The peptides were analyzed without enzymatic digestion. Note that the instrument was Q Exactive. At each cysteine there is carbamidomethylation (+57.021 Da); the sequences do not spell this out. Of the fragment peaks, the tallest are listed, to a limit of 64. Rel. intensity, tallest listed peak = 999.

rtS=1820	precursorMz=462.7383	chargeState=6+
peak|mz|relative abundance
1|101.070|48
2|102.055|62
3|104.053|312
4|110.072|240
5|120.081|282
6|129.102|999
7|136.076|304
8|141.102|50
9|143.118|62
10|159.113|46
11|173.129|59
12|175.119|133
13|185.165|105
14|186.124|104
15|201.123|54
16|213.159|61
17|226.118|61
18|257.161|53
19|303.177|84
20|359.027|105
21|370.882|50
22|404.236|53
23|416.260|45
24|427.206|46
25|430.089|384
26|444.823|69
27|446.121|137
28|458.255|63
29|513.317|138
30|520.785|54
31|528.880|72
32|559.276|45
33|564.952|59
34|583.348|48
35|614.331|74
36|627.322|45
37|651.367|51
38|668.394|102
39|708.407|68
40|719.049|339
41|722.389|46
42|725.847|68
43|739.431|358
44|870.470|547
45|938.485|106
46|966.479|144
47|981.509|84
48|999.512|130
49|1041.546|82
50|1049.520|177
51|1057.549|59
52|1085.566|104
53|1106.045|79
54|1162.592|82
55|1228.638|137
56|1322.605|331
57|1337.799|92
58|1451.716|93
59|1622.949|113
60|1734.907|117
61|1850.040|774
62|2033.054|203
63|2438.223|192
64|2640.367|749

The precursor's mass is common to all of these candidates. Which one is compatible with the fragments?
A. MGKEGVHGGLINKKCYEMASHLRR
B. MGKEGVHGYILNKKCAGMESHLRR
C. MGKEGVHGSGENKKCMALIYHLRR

A
Matched ions (b and y): 14 for A, 5 for B and 4 for C.

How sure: 0.99
Fragment assignments: 2640.367 -> y23; 870.470 -> y7; 739.431 -> y6; 1322.605 -> y10; 104.053 -> immonium M; 136.076 -> immonium Y; 110.072 -> immonium H; 2033.054 -> y17; 2438.223 -> y21-NH3; 966.479 -> b10; 175.119 -> y1; 999.512 -> y8; 938.485 -> a10; 1085.566 -> y18++; 186.124 -> GK internal; 668.394 -> y5; 981.509 -> y8-H2O; 1162.592 -> y9; 725.847 -> y11++; 102.055 -> immonium E; 564.952 -> y13+++; 651.367 -> y5-NH3; 427.206 -> b9++